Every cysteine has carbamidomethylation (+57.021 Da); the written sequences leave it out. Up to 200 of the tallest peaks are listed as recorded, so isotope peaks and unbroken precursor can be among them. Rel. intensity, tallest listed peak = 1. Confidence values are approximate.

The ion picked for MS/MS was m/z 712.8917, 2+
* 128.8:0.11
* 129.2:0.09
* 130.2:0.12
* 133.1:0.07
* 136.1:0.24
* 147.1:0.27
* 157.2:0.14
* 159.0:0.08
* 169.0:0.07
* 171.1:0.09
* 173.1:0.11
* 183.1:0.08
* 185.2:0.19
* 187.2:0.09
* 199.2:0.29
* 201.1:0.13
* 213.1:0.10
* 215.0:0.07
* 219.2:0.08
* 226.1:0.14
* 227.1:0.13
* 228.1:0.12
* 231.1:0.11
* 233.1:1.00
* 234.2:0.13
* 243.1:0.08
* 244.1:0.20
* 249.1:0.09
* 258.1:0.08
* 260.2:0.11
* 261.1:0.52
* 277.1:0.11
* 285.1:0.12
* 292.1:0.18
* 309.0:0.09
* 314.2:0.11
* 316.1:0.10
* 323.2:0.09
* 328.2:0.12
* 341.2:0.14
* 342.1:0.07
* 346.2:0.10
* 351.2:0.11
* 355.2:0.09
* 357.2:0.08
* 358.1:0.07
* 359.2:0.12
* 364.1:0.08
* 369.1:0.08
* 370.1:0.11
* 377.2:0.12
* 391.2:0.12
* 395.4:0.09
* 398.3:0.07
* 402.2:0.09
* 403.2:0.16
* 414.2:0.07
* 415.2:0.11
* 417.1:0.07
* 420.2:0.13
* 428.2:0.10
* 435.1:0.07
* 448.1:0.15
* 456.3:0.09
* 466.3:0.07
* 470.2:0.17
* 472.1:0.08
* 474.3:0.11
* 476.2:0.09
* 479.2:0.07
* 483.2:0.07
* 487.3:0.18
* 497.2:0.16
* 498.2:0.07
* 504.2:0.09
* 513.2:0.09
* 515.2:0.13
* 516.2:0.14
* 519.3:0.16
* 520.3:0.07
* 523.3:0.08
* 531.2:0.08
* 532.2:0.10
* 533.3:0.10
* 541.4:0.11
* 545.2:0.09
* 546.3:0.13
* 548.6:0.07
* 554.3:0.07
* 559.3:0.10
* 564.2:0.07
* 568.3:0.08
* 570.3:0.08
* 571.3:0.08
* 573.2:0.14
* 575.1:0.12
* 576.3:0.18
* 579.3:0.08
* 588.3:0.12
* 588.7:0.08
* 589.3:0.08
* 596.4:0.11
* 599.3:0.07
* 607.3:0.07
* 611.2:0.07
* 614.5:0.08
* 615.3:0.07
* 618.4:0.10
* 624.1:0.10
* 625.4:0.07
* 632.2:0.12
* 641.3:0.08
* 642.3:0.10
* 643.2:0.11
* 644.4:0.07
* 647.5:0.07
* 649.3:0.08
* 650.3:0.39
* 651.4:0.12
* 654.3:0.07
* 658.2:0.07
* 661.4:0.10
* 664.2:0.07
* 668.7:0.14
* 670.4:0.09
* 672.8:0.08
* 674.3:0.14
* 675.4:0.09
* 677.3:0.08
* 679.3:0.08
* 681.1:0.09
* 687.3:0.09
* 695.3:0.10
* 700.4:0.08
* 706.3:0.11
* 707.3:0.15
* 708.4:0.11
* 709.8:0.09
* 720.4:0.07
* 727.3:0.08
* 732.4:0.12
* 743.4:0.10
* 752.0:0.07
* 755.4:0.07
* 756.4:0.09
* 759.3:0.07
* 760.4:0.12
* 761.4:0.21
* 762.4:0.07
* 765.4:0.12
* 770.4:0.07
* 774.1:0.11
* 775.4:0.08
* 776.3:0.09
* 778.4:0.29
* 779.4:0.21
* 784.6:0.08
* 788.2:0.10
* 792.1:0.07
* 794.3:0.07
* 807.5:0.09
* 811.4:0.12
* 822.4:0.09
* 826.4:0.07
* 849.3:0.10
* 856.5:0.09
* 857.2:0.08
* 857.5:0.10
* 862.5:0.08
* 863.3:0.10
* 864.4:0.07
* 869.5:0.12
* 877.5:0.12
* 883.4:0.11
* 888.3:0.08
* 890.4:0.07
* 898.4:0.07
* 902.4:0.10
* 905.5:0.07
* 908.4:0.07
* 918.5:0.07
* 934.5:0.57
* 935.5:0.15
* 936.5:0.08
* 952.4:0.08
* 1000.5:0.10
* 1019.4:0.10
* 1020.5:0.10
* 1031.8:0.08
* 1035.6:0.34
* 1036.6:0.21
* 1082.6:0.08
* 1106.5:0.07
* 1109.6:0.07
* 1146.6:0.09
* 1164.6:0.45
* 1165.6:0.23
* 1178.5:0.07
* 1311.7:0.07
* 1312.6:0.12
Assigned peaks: 233.1 a2, 934.5 y8, 261.1 b2, 1164.6 y10, 650.3 y5, 1035.6 y9, 778.4 y6, 147.1 y1, 136.1 imm(Y), 1036.6 y9 isotope, 761.4 y6-NH3, 487.3 y4, 935.5 y8 isotope, 359.2 y3, 651.4 y5 isotope, 877.5 y7, 260.2 y2, 1146.6 y10-H2O, 243.1 b2-H2O or y2-NH3, 775.4 b7, 1311.7 y11, 762.4 y6-NH3 isotope
Peptide: IFETGVQYQVLK - 0.99
Mods: none
Matched intensity: 24%
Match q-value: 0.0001
Source protein: Heavy-metal chelation domain-containing protein (Tery_4584, Q10W14)
Location: 245-256
Species: Trichodesmium erythraeum
Observed mass: 1423.769 Da
Order taken from the database: none

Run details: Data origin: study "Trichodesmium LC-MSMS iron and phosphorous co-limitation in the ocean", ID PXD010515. Sample species: Trichodesmium erythraeum IMS101. The sample: strain: IMS101. Digested with trypsin. Analysis was carried out on Orbitrap Fusion. MS2 resolution: low (0.5 m/z tolerance).